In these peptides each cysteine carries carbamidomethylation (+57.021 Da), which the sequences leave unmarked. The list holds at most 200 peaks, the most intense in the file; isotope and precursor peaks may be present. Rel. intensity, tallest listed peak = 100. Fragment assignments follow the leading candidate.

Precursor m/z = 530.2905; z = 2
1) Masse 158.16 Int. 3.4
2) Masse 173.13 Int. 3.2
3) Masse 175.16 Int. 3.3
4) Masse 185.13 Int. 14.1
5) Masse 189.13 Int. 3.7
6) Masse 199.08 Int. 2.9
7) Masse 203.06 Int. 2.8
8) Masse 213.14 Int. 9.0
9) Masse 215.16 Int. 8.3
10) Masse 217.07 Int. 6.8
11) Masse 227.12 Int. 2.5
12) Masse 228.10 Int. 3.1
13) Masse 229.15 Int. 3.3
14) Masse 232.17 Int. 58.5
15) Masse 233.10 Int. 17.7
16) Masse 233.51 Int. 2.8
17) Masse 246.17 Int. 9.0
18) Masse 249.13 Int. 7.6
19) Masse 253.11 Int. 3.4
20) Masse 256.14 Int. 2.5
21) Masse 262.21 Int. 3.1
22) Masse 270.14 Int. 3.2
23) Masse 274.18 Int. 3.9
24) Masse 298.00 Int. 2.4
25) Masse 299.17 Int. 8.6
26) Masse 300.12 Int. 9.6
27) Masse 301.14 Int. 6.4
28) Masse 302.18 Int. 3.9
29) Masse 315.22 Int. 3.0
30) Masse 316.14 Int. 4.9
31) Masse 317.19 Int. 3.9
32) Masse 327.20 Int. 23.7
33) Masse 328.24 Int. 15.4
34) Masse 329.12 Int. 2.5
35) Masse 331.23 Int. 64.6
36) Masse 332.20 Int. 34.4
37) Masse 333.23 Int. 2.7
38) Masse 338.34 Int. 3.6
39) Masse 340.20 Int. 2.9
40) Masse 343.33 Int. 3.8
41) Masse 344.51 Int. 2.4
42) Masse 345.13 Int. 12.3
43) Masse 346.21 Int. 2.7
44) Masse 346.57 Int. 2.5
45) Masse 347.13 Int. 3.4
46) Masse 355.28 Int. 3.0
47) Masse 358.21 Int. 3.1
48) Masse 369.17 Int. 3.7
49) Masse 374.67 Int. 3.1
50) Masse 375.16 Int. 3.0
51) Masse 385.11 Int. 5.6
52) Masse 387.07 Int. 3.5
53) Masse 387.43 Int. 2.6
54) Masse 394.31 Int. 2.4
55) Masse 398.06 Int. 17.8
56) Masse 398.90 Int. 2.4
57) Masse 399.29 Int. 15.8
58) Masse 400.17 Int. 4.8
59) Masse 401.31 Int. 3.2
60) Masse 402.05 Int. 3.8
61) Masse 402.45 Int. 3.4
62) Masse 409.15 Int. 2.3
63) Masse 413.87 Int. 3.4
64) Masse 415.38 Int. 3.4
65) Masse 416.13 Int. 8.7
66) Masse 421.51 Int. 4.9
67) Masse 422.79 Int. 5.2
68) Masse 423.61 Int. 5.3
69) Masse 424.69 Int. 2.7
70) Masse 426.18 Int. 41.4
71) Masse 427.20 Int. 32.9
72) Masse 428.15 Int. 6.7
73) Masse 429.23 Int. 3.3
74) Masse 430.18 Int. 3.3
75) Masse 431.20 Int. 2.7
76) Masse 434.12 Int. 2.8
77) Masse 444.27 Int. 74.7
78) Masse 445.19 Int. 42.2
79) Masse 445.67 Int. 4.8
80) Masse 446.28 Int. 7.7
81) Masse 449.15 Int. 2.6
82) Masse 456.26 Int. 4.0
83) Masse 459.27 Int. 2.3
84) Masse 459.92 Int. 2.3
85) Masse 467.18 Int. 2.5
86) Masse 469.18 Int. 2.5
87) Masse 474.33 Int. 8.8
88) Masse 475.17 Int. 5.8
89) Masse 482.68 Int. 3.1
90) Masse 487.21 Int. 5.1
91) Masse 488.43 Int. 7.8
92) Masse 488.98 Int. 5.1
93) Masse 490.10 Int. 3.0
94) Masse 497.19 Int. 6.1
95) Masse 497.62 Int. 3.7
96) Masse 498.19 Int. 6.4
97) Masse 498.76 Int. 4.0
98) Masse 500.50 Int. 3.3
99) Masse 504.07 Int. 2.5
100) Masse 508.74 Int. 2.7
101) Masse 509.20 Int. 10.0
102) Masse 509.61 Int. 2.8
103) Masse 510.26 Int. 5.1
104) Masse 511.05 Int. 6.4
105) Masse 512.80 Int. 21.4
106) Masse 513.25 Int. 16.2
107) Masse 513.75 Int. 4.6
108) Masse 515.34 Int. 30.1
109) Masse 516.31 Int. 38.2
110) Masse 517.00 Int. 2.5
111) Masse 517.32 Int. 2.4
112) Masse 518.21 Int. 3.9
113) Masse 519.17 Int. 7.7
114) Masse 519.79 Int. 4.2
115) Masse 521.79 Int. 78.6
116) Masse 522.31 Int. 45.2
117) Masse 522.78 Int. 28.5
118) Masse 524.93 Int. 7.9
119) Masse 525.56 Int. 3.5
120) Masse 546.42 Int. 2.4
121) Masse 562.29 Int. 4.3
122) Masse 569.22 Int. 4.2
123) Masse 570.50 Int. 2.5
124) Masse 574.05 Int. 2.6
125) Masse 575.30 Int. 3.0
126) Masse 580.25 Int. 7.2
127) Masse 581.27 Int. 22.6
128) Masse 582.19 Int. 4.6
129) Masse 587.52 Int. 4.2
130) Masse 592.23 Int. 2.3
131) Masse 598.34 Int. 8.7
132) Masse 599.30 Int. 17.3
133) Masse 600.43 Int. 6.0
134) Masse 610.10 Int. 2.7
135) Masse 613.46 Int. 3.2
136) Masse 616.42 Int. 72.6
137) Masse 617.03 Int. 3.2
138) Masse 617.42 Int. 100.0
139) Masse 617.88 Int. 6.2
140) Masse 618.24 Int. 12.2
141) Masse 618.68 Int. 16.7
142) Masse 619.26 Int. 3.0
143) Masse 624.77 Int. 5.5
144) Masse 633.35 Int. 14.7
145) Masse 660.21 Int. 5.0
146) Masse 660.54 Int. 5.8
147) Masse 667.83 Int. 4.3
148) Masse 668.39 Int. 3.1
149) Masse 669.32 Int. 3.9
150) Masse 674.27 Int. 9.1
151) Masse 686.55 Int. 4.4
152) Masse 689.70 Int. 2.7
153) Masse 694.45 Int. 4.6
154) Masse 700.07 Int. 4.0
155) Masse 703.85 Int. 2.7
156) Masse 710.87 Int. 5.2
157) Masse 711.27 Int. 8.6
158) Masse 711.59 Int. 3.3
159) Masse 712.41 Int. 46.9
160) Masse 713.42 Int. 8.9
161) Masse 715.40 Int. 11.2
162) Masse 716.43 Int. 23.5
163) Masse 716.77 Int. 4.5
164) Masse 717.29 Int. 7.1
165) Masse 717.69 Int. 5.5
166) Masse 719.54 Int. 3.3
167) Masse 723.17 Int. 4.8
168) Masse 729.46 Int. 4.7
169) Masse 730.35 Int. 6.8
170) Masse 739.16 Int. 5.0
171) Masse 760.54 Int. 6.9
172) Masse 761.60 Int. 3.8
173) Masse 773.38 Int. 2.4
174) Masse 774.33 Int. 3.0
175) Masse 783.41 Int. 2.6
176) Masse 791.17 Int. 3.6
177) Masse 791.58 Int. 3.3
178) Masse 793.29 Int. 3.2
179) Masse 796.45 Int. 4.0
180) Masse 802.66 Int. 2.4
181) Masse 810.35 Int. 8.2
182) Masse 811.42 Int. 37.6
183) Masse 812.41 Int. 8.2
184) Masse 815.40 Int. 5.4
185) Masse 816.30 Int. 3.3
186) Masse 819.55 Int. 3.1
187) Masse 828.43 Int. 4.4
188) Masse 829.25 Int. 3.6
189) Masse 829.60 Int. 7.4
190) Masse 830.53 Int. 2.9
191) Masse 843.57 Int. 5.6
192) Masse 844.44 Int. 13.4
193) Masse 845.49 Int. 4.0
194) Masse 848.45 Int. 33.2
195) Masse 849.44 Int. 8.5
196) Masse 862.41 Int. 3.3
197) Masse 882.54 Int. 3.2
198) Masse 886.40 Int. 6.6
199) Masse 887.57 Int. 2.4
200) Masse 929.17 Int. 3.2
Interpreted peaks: y1 175.16, a2 189.13, b2-H2O 199.08, y2-NH3 215.16, b2 217.07, y2 232.17, a3 246.17, b3-H2O 256.14, b3 274.18, b4-H2O 327.20, y3 331.23, b4 345.13, y4 or b5 444.27, y5 515.34, precursor-H2O^2 521.79, b7-H2O 598.34, y6 616.42, y7 715.40, b8 729.46, b9 828.43, y9 843.57
Call: ESGAVTAIVGR, probability 0.99
PTMs: none
Theoretical neutral mass: 1058.5720 Da
Matched intensity: 26%
Cleavages seen: 8 of 10
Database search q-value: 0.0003
Protein's organism: Prymnesium parvum
Order not shown by the fragments: E1-S2, A7-I8

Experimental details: The specimen is from Prymnesium parvum. The sample: strain: 12B1; material: lyophilized cell pellet; extract: tryptic peptides (urea/SDS lysate). Digestion was done with trypsin. Instrument: Orbitrap Fusion, CID. Fragment tolerance: 0.5 m/z.